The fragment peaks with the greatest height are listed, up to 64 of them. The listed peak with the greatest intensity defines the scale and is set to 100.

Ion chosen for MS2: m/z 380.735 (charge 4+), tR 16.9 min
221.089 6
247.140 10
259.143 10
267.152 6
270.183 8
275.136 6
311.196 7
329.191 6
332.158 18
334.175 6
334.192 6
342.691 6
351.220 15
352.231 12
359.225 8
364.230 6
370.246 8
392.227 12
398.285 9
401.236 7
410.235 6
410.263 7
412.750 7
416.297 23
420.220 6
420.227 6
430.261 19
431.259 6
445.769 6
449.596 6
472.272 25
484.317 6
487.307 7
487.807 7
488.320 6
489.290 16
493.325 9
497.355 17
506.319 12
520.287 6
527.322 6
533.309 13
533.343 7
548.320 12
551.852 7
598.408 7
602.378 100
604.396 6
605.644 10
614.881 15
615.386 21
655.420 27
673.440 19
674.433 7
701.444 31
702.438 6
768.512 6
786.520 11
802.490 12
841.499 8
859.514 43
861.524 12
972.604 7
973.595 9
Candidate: KYGAKLGTVIRKW
Est. probability: 99%
Backbone bonds with an ion: 8 of 12; Order not shown by the fragments: K1-Y2, G3-A4, R11-W13
Ions assigned: 275.136 [b2-NH3], 332.158 [b3-NH3], 351.220 [y5++], 370.246 [GAKL internal], 392.227 [a4], 398.285 [IRK internal], 401.236 [b8-H2O++], 410.235 [b8++], 410.263 [y11+++], 420.227 [b4], 430.261 [y7++], 472.272 [y3-NH3], 489.290 [y3], 497.355 [VIRK internal], 548.320 [b5], 602.378 [y4], 614.881 [y11++], 615.386 [y11++ iso1], 701.444 [y5], 802.490 [y6], 841.499 [y7-H2O], 859.514 [y7], 972.604 [y8]

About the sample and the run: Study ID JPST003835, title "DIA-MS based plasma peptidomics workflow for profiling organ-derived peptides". Source species: Mus musculus. Sample details: material: pancreas; extract: endogenous peptide extract. Prep note: protease digestion skipped. Spectra from timsTOF HT.